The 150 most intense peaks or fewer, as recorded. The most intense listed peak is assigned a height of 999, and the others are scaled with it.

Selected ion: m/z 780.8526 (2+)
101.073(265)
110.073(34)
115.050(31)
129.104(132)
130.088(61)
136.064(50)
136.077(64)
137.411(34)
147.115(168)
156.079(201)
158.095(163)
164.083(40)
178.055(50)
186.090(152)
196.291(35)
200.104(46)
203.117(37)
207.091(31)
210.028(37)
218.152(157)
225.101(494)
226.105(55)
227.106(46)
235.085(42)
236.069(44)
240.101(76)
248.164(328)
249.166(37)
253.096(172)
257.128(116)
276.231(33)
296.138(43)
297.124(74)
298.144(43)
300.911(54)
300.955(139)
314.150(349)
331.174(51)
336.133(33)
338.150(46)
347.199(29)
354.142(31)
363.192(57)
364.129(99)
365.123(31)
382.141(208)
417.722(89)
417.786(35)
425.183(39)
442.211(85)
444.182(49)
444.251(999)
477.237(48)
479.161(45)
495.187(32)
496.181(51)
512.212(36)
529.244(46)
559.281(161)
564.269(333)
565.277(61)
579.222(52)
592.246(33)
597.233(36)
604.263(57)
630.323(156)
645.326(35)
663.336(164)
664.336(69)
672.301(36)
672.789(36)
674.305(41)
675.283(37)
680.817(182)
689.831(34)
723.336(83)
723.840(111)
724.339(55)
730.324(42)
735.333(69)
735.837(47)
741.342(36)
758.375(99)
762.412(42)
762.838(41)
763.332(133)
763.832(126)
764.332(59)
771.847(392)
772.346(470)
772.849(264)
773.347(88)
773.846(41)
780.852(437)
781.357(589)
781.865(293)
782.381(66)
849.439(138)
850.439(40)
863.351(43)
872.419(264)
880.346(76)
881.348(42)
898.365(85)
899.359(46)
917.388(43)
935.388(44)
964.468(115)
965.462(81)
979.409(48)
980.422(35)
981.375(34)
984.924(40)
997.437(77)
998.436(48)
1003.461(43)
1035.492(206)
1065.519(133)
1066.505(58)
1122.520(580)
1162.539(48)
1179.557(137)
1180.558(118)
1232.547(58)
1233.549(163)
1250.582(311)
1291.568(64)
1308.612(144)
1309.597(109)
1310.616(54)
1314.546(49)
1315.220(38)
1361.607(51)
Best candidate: N[Deamidated]HENTDSVVSNDTK
Chance of being right: 99%
Other candidates: none
Precursor mass error: +13.2 ppm
Intensity explained: 47%
Protein match: DNA topoisomerase 4 subunit B (parE, A0ABS7V3Y2)
Organism: Leuconostoc gelidum
Neutral mass: 1559.691 Da
Order not shown by the fragments: none
Annotated peaks: Imm-H = 110.073, y1-H2O = 129.104, y1-NH3 = 130.088, y1 = 147.115, a2 = 225.101, a2+i = 226.105, b2-H2O = 235.085, b2-NH3 = 236.069, y2 = 248.164, y2+i = 249.166, b2 = 253.096, a3 = 354.142, y3 = 363.192, b3-H2O = 364.129, b3 = 382.141, y4 = 477.237, b4-NH3 = 479.161, b4 = 496.181, y5 = 564.269, y5+i = 565.277, b5-H2O = 579.222, b5 = 597.233, y6-H2O = 645.326, y6 = 663.336, y6+i = 664.336, y13^2 = 723.336, y13^2+i = 723.840, y13^2+2i = 724.339, y7 = 762.412, prec-H2O^2 = 771.847, prec-NH3^2 = 772.346, prec-NH3^2+i = 772.849, prec-NH3^2+2i = 773.347, prec-NH3^2+3i = 773.846, prec^2 = 780.852, prec^2+i = 781.357, prec^2+2i = 781.865, y8 = 849.439, y8+i = 850.439, b8-H2O = 880.346, b8-H2O+i = 881.348, b8 = 898.365, y9 = 964.468, b9 = 997.437, b9+i = 998.436, y10 = 1065.519, y11-NH3 = 1162.539, y11 = 1179.557, y11+i = 1180.558, y12-NH3 = 1291.568, y12 = 1308.612

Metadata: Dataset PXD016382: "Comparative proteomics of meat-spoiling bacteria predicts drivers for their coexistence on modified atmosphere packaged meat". Experimental condition: material: bacterial cells; medium: meat simulation medium; time: exponential growth phase. The sample was digested using trypsin. Fragmentation by HCD; spectra measured on Q Exactive HF-X.